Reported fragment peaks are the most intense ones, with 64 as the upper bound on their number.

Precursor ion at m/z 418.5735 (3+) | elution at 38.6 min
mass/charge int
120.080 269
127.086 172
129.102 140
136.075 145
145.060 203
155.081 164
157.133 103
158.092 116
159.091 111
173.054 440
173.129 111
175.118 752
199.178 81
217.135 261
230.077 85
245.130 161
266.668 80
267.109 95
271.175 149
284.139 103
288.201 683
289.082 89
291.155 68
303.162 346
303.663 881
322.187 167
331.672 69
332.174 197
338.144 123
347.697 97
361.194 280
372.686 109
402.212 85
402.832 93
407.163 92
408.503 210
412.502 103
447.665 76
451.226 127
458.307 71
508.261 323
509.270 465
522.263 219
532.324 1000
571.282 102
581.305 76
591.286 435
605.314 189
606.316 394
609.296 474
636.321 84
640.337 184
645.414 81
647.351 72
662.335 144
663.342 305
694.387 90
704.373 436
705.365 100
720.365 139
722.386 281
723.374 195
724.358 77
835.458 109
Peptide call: LAHEASLLMIR - 99%
PTMs: none
Elemental formula: C55H96N16O15S
Monoisotopic mass: 1252.6962 Da
Share of listed intensity explained: 41%
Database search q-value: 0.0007
From protein: Conserved oligomeric Golgi complex subunit 3 (cogc-3, Q6AW08)
Taxon: Caenorhabditis elegans
Neutral mass: 1252.699 Da
Order not shown by the fragments: L1-H3
Fragment matches:
m/z 175.118: y1+
m/z 288.201: y2+
m/z 532.324: y4+
m/z 266.668: y4++
m/z 645.414: y5+
m/z 322.187: b3+
m/z 451.226: b4+
m/z 522.263: b5+
m/z 609.296: b6+
m/z 722.386: b7+
m/z 835.458: b8+
m/z 158.092: y1-NH3+
m/z 271.175: y2-NH3+
m/z 402.212: y3-NH3+
m/z 591.286: b6-H2O+
m/z 704.373: b7-H2O+
m/z 157.133: a2+
m/z 581.305: a6+
m/z 694.387: a7+
m/z 338.144: internal AHE

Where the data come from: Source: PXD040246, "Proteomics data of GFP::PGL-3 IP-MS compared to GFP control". Species of origin: Caenorhabditis elegans. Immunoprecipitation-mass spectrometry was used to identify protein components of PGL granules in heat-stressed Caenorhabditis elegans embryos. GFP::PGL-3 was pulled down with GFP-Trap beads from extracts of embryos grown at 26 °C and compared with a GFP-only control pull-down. Experimental condition: material: embryos; treatment: heat stress (26 °C); extract: GFP-Trap immunoprecipitation. The sample was digested using trypsin. Spectra were acquired by HCD fragmentation; the instrument was Orbitrap Exploris 480.